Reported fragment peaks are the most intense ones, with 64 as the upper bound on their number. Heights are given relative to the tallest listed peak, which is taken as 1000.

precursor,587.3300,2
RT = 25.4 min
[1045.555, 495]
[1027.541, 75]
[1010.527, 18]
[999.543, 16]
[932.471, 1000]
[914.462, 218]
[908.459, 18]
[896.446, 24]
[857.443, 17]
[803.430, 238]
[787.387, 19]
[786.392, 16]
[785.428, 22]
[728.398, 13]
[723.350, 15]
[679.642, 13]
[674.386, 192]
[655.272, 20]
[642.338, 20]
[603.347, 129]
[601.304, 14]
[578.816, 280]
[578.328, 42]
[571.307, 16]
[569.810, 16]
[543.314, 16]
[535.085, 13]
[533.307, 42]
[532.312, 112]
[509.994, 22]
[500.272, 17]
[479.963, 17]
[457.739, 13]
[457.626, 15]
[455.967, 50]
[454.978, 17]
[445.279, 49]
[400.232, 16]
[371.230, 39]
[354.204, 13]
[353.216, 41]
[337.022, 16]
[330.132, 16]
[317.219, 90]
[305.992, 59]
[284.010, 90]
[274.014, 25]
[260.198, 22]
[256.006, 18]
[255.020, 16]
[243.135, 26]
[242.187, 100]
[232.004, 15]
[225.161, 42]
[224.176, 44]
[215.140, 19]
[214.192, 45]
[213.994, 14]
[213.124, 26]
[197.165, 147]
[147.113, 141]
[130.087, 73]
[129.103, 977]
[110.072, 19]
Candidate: KIQ(deam)EAASQGLK
Estimated confidence: 99%
PTMs: deamidation on Q3
Elemental formula: C50H88N14O18
Theoretical neutral mass: 1172.6401 Da
Species: Homo sapiens
Measured neutral mass: 1172.645 Da
Fragment annotation:
| m/z | ion |
|---|---|
| 129.103 | y1-H2O |
| 130.087 | y1-NH3 |
| 147.113 | y1 |
| 214.192 | a2 |
| 215.140 | int. IQ(deam)-CO |
| 224.176 | b2-H2O |
| 225.161 | b2-NH3 |
| 242.187 | b2 |
| 243.135 | int. IQ(deam) |
| 260.198 | y2 |
| 317.219 | y3 |
| 330.132 | int. Q(deam)EA |
| 353.216 | b3-H2O |
| 354.204 | b3-NH3 |
| 371.230 | b3 |
| 445.279 | y4 |
| 457.739 | b9 2+ |
| 500.272 | b4 |
| 532.312 | y5 |
| 543.314 | a5 |
| 571.307 | b5 |
| 578.328 | prec-H2O 2+ |
| 578.816 | prec-NH3 2+ |
| 603.347 | y6 |
| 674.386 | y7 |
| 803.430 | y8 |
| 857.443 | b8 |
| 896.446 | b9-H2O |
| 914.462 | b9 |
| 932.471 | y9 |
| 1010.527 | b10-NH3 |
| 1027.541 | b10 |
| 1045.555 | y10 |

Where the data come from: Organism(s): Homo sapiens. The digesting enzyme was trypsin. The fragmentation method was HCD.